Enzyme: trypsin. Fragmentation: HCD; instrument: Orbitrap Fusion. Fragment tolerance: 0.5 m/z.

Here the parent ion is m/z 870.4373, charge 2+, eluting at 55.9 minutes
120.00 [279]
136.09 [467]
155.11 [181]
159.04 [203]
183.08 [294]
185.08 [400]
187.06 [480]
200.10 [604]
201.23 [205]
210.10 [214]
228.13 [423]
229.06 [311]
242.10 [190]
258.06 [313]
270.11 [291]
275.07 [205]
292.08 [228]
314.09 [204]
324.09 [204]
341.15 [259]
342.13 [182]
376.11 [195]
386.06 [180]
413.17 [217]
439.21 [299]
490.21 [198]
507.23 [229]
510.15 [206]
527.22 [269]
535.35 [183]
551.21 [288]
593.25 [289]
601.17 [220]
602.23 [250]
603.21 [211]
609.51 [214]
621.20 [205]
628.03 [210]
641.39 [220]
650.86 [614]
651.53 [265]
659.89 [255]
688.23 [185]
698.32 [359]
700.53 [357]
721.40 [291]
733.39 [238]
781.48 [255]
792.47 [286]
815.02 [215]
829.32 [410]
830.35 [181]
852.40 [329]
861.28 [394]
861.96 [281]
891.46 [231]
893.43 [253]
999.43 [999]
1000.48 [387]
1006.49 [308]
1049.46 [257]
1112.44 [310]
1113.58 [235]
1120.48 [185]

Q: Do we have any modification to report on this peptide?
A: Yes, the peptide is modified: a heavy SILAC label on K16.

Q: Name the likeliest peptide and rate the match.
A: QVLDATLGLMGNQEDK(+8) (prob. 0.99)

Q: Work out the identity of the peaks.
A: y9 999.43, a2 200.10, b2 228.13, y7 829.32, prec-18(2+) 861.28, y9 13C 1000.48, y6 698.32, y13(2+) 700.53, y10 1112.44, b4-17 439.21, y2 270.11, y4 or b5 527.22, b3 341.15, b8-17 781.48, b9-18 893.43, y10 13C 1113.58, y5 641.39, b2-18 210.10, y4-17 or b5-17 510.15, b3-17 324.09, y7 13C 830.35, y1 155.11

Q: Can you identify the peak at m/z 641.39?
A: The ion observed at m/z 641.39 is y5. It represents the last 5 residues (NQEDK), charge 1+.